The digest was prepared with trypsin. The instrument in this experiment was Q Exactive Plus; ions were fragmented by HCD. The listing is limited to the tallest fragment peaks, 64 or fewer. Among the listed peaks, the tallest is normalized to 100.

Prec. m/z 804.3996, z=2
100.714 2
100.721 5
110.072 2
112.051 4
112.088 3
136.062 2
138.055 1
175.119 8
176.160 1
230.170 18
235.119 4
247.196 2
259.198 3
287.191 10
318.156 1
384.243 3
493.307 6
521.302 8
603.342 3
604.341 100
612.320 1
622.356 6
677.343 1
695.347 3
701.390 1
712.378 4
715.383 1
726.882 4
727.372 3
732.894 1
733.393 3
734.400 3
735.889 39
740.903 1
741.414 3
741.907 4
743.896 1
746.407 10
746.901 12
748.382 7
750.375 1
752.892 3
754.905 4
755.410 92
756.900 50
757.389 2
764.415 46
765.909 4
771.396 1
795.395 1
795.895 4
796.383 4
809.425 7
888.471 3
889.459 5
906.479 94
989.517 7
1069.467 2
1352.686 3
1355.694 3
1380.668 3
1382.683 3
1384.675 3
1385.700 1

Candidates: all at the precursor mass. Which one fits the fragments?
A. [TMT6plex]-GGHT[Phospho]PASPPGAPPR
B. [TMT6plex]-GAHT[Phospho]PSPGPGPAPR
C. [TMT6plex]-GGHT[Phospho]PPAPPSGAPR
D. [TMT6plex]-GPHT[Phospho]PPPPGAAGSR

The answer is D, [TMT6plex]-GPHT[Phospho]PPPPGAAGSR. Match counts for b and y ions: 2 for A, 2 for B, 2 for C and 7 for D.

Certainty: 99%
Identified fragments:
Imm-H 110.072
Imm-R-NH3 112.088
y1 175.119
whole tag 230.170
int PH 235.119
a1 259.198
b1 287.191
b2 384.243
a3 493.307
b3 521.302
b4-H3PO4 604.341
y13-H3PO4^2 612.320
y8-NH3 695.347
b5-H3PO4 701.390
y8 712.378
parent-H3PO4^2 755.410
parent-H2O^2 795.395
y9 809.425
y10-H2O 888.471
y10-NH3 889.459
y10 906.479
y11-H3PO4 989.517